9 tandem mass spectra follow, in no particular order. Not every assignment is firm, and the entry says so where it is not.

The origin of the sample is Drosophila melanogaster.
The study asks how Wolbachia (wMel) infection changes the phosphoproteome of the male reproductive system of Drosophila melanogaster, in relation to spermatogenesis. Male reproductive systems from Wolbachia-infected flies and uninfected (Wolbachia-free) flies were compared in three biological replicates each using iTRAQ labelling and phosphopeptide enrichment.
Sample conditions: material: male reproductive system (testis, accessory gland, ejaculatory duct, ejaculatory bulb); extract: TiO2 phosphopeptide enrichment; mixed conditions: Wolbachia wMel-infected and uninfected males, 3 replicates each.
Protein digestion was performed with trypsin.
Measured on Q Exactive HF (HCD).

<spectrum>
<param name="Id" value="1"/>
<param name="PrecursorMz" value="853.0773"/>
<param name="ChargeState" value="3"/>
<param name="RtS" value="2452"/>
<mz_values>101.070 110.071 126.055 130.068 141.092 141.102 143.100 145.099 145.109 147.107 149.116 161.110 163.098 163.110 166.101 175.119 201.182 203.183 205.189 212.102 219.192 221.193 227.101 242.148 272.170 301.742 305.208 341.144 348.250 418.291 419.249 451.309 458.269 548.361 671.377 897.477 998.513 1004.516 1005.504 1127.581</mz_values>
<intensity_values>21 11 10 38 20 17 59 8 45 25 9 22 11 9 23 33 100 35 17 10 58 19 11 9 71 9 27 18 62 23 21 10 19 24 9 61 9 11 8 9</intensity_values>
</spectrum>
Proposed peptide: [+304.2054]-NTS[+79.9663]SSGGGGASALQTPENVSVPR
Probability correct: 30%
Alternatives: [+304.2054]-NTSSS[+79.9663]GGGGASALQTPENVSVPR (confidence 20%); [+304.2054]-NTSS[+79.9663]SGGGGASALQTPENVSVPR (confidence 20%); [+304.2054]-NT[+79.9663]SSSGGGGASALQTPENVSVPR (confidence 20%); another sequence or form (confidence 10%)
These differ only in where the modification sits.
Source protein: Proteasomal ubiquitin receptor ADRM1 homolog (Rpn13, Q7K2G1); Precursor neutral mass: 2556.210 Da
Explained peaks (first sequence): y1 = 175.119, y2 = 272.170, y4 = 458.269, y6 = 671.377, y8 = 897.477, y9 = 998.513, b1 = 419.249, internal PEN = 341.144, imm(Q) = 101.070, whole tag = 305.208

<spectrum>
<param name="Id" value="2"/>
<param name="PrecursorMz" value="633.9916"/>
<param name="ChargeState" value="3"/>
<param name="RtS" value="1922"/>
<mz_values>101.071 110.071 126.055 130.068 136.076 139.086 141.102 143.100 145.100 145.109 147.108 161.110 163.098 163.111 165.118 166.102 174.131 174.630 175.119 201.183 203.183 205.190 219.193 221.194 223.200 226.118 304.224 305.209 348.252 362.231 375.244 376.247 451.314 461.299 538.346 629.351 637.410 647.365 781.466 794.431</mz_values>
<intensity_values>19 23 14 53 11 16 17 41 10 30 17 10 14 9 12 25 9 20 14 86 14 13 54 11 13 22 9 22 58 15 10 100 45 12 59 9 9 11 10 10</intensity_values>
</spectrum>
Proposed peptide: [+304.2054]-APSSFGS[+79.9663]TGSVSK[+304.2054]
Probability correct: 60%
Alternatives: [+304.2054]-APSSFGST[+79.9663]GSVSK[+304.2054] (confidence 30%)
These differ only in where the modification sits.
Source protein: Restin homolog (CLIP-190, Q9VJE5); Precursor neutral mass: 1898.953 Da
Explained peaks (first sequence): y1 = 451.314, y2 = 538.346, y3 = 637.410, y5 = 781.466, b1 = 376.247, b4 = 647.365, b5 = 794.431, b4-H2O = 629.351, a1 = 348.252, whole tag = 305.209

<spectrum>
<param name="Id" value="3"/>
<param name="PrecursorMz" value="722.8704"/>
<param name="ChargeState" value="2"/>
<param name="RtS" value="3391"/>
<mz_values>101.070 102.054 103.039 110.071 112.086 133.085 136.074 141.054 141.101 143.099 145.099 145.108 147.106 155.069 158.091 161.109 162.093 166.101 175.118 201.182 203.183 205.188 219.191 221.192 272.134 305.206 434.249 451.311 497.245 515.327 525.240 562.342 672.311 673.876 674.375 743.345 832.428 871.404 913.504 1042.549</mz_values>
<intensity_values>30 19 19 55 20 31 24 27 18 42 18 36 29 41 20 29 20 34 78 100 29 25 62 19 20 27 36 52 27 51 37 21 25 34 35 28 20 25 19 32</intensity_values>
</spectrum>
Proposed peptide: [+304.2054]-ETIS[+79.9663]DILNR
Probability correct: 70%
Alternatives: [+304.2054]-ET[+79.9663]ISDILNR (confidence 15%)
These differ only in where the modification sits.
Precursor neutral mass: 1443.726 Da
Explained peaks (first sequence): y1 = 175.118, y4 = 515.327, b1 = 434.249, y1-NH3 = 158.091, y2-NH3 = 272.134, y8-H3PO4 = 913.504, y8-H2O^2 = 497.245, b5-H3PO4 = 832.428, parent-H3PO4^2 = 673.876, imm(E) = 102.054, imm(R-NH3) = 112.086, parent-H3PO4^2+i = 674.375

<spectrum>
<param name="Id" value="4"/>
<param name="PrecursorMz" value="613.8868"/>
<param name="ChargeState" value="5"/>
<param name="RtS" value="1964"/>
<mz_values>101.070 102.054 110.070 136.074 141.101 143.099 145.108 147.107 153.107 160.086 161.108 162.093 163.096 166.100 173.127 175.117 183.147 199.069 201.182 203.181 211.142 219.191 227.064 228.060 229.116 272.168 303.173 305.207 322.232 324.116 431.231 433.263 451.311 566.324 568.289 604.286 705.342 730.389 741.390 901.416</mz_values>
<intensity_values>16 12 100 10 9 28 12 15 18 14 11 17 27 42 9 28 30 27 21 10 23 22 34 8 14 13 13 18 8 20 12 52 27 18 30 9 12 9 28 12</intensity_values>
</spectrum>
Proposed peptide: [+304.2054]-QIDS[+79.9663]LPLREEPSDDEDHHHQQR
Probability correct: 70%
Alternatives: [+304.2054]-QIDSLPLREEPS[+79.9663]DDEDHHHQQR (confidence 20%)
These differ only in where the modification sits.
Precursor neutral mass: 3064.398 Da
Explained peaks (first sequence): y1 = 175.117, y2 = 303.173, y3 = 431.231, y4 = 568.289, y5 = 705.342, b1 = 433.263, b4-H3PO4 = 730.389, imm(Q) = 101.070, imm(E) = 102.054, imm(H) = 110.070, whole tag = 305.207

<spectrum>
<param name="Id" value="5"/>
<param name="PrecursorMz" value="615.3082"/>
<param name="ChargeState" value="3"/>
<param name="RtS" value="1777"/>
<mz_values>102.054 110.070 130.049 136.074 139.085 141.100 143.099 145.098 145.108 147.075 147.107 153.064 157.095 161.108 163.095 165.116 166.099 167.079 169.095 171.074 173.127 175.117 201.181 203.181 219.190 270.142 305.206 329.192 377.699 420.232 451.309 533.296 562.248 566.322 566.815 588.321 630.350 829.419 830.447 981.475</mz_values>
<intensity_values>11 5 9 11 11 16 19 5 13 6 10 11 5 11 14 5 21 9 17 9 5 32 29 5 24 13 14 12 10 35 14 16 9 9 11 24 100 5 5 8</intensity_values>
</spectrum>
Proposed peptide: [+304.2054]-DVS[+79.9663]PSGSTVPATSVR
Probability correct: 75%
Alternatives: [+304.2054]-DVSPSGS[+79.9663]TVPATSVR (confidence 5%); another sequence or form (confidence 20%)
These differ only in where the modification sits.
Precursor neutral mass: 1842.903 Da
Explained peaks (first sequence): y1 = 175.117, y5 = 533.296, y6 = 630.350, b1 = 420.232, b3-H3PO4 = 588.321

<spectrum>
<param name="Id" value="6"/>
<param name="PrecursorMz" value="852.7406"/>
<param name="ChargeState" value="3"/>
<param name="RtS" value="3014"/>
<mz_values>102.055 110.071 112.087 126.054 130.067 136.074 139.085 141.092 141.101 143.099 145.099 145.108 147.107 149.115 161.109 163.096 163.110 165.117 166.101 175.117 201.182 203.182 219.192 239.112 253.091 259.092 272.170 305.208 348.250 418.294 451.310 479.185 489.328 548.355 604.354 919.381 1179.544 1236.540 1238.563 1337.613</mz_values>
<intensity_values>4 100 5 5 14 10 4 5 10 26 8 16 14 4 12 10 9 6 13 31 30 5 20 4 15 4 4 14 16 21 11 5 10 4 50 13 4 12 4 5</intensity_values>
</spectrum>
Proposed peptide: [+304.2054]-IADPEHDHTGFLTEY[+79.9663]VATR
Probability correct: 90%
Modifications: an iTRAQ 8-plex tag on the N-terminus and phosphorylation on Y15; Precursor error: -0.0 ppm; Precursor neutral mass: 2555.200 Da
Explained peaks: y1 = 175.117, y7 = 919.381, y9 = 1179.544, y10 = 1236.540, y11 = 1337.613, b1 = 418.294, b2 = 489.328, b3 = 604.354, internal HT = 239.112, internal HD = 253.091, internal DPEH = 479.185, imm(E) = 102.055, imm(H) = 110.071, imm(R-NH3) = 112.087, imm(Y) = 136.074, whole tag = 305.208

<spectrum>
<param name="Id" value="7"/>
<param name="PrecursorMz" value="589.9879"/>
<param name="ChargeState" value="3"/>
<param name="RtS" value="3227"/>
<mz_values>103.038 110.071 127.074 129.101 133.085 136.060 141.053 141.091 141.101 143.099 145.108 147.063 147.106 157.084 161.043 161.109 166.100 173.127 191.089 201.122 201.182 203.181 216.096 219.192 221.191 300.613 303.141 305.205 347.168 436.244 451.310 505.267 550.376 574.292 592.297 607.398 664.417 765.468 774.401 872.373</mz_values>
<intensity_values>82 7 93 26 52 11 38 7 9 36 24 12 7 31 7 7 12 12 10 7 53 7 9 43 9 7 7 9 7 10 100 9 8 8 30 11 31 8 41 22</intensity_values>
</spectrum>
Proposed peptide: [+304.2054]-MS[+79.9663]SLSLTGGVK[+304.2054]
Probability correct: 60%
Alternatives: [+304.2054]-MSS[+79.9663]LSLTGGVK[+304.2054] (confidence 35%)
These differ only in where the modification sits.
Source protein: AT17665p (fest, Q8IHB1); Precursor neutral mass: 1766.942 Da
Explained peaks (first sequence): y1 = 451.310, y2 = 550.376, y3 = 607.398, y4 = 664.417, y5 = 765.468, b1 = 436.244, b2-H3PO4 = 505.267, b3-H3PO4 = 592.297, b5-H2O = 872.373, internal TGG = 216.096, whole tag = 305.205

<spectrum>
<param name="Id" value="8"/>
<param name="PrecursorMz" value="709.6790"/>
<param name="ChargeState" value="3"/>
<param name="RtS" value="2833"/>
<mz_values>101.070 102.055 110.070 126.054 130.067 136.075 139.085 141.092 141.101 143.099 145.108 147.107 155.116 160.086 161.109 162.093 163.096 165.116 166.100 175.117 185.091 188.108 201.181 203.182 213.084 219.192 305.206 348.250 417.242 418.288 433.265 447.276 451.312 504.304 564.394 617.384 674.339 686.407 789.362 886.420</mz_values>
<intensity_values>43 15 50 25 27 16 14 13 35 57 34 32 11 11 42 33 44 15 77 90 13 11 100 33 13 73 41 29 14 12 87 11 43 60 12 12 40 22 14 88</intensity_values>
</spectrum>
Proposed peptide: [+304.2054]-QAIS[+79.9663]LDGTAPDQELER
Probability correct: 95%
Modifications: an iTRAQ 8-plex tag on the N-terminus and phosphorylation on S4; Precursor error: -2.2 ppm; Source protein: RE66761p (Tom70, Q8MT29); Precursor neutral mass: 2126.015 Da
Explained peaks: y1 = 175.117, y3 = 417.242, y5 = 674.339, y6 = 789.362, y7 = 886.420, b1 = 433.265, b2 = 504.304, b3 = 617.384, b4-H3PO4 = 686.407, imm(Q) = 101.070, imm(E) = 102.055

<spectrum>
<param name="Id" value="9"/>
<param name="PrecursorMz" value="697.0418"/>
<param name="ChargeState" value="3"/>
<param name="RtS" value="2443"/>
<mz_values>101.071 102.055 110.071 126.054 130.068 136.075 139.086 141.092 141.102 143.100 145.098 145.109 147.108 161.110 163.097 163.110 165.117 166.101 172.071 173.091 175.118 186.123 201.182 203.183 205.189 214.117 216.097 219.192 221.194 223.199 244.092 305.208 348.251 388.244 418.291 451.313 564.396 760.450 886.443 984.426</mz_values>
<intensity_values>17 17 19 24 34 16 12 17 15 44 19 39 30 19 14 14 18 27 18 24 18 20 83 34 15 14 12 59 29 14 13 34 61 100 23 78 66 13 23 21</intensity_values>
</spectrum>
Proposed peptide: [+304.2054]-T[+79.9663]PSAENVTAGNVLK[+304.2054]
Probability correct: 55%
Alternatives: another sequence or form (confidence 45%)
Precursor neutral mass: 2088.104 Da
Explained peaks: y1 = 451.313, y2 = 564.396, b6 = 984.426, b6-H3PO4 = 886.443, imm(E) = 102.055